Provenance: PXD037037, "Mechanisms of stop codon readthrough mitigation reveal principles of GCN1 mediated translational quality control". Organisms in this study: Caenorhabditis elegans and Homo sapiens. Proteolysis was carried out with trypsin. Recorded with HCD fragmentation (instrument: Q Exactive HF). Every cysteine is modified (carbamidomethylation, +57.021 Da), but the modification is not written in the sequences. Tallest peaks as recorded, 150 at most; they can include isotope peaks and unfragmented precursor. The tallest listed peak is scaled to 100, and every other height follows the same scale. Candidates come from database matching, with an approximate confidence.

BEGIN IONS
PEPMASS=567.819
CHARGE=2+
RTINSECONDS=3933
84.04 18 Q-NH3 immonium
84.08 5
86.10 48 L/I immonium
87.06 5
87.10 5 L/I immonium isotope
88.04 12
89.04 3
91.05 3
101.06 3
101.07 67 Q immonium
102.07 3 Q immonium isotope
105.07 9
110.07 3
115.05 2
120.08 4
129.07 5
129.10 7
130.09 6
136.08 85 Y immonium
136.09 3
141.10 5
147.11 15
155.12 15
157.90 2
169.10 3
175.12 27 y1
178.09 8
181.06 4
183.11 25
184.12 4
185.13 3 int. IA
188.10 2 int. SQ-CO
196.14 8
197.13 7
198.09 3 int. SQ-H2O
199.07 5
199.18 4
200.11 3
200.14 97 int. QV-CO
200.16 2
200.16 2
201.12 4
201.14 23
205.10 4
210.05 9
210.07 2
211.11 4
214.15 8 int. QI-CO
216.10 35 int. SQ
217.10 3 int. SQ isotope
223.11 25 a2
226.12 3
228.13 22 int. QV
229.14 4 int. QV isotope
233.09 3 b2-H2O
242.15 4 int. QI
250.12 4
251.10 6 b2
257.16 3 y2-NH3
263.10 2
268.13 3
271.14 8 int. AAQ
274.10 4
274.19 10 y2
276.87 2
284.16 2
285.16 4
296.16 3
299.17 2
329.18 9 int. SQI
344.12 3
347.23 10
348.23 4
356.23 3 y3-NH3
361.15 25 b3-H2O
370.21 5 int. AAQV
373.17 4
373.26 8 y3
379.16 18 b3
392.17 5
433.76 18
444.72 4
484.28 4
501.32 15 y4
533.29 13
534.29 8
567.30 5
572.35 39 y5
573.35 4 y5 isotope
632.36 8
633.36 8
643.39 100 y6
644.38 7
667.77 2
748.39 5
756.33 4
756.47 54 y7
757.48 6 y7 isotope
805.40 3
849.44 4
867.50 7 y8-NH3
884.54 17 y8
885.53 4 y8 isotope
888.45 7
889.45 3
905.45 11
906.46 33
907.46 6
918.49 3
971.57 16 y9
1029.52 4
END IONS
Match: YSQIAAQVVR [99%]
PTMs: none | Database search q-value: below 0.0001 | From protein: Putative ATP synthase subunit epsilon, mitochondrial (R05D3.6, P34539) | Protein positions: 14-23 | Precursor neutral mass: 1133.623 Da